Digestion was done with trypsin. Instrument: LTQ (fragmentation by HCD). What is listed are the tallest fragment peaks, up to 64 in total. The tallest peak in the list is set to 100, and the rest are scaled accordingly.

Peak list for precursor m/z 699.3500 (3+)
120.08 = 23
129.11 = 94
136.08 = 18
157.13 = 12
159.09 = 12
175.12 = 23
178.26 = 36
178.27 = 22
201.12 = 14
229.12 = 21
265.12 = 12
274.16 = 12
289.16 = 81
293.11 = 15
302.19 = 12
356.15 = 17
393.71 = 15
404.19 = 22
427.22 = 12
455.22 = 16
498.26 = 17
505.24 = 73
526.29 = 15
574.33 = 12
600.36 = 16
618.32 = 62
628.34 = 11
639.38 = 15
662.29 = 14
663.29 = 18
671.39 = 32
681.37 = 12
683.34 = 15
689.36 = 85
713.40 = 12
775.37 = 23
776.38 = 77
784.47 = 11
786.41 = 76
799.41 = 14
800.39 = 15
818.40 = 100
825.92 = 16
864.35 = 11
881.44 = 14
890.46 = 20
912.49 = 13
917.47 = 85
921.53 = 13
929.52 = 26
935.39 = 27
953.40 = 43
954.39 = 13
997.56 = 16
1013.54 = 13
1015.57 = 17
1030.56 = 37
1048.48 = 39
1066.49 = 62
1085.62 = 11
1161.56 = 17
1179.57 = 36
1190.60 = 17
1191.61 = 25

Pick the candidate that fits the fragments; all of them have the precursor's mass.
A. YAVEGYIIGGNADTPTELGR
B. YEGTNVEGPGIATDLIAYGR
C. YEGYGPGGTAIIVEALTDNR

YEGYGPGGTAIIVEALTDNR, labeled C.

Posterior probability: 99%
Fragment matches: y1 at 175.12 | y2 at 289.16 | y3 at 404.19 | y4 at 505.24 | y5 at 618.32 | y6 at 689.36 | y7 at 818.40 | y8 at 917.47 | y9 at 1030.56 | b2 at 293.11 | b10 at 953.40 | b11 at 1066.49 | b12 at 1179.57 | y7-H2O at 800.39 | y9-NH3 at 1013.54 | b9-H2O at 864.35 | b10-H2O at 935.39 | b11-H2O at 1048.48 | b12-H2O at 1161.56 | a2 at 265.12 | int(VE-CO) at 201.12 | int(VE) at 229.12 | imm. Y at 136.08